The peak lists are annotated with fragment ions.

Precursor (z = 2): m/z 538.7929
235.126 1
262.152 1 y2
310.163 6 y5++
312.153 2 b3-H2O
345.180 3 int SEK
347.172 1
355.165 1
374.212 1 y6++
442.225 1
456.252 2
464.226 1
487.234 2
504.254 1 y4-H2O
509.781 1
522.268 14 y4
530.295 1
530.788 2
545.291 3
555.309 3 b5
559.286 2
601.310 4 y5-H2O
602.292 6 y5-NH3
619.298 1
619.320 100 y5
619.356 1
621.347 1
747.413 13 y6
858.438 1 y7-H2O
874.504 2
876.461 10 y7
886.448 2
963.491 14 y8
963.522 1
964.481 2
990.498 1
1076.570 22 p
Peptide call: LSEKPPYSR
Estimated probability: 0.99
Error: +4.7 ppm
Cleavages seen: 6 of 8
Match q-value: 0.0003
Protein match: Pleckstrin homology-like domain family B member 2 (Phldb2, Q8K1N2)
Protein's organism: Mus musculus
Precursor neutral mass: 1075.571 Da
Order not fixed by the main ion series: P6-Y7, S8-R9

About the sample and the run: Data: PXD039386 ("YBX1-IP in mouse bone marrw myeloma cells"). The sample was prepared from Mus musculus. Experimental condition: material: bone marrow myeloma cells; treatment: immunoprecipitation with anti-YBX1 antibody; extract: YBX1 immunoprecipitate, in-gel trypsin digest. Digestion protease: trypsin. These are CID spectra acquired on Q Exactive HF.